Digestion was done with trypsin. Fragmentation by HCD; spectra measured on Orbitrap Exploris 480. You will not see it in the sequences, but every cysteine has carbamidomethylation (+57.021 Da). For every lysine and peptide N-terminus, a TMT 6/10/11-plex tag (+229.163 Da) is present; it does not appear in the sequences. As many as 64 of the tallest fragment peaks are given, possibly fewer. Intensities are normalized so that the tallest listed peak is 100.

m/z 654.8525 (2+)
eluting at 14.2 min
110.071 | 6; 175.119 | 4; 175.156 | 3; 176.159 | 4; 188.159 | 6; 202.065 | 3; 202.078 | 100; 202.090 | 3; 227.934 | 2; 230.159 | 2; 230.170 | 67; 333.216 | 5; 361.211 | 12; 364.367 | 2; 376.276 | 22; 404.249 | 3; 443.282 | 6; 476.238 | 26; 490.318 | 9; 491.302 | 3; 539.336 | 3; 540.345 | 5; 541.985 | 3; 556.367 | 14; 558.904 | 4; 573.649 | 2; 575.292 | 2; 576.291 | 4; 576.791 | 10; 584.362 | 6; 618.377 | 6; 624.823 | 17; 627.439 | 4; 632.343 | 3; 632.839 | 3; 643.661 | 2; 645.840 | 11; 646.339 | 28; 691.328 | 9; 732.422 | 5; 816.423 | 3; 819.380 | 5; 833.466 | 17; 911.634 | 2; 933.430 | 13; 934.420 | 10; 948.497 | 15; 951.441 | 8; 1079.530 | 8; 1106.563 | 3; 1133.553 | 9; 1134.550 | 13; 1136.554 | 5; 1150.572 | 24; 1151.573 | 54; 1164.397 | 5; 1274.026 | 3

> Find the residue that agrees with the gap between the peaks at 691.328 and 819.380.
The gap comes to 128.052. The residue that fits is glutamine (Q), residue mass 128.059.

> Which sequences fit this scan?
MN[Deamidated]TNQNK
Confidence in the match: 0.99
Competing matches: none in contention

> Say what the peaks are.
ion	m/z
tag ion	230.170
precursor-NH3++	646.339
b2	476.238
y1	376.276
y5	833.466
y6	948.497
b6	933.430
b1	361.211
y2	490.318
b4	691.328
y3	618.377
y4	732.422
a1	333.216
b5	819.380

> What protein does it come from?
Octanoyltransferase (lipB, A0AAD1DWX8, Chryseobacterium indologenes), residues 1 to 7.

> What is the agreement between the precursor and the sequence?
The error is -0.4 ppm relative to the theoretical m/z of 654.8527.

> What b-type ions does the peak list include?
b1, b2, b4, b5 and b6.

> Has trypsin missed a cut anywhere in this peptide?
None present.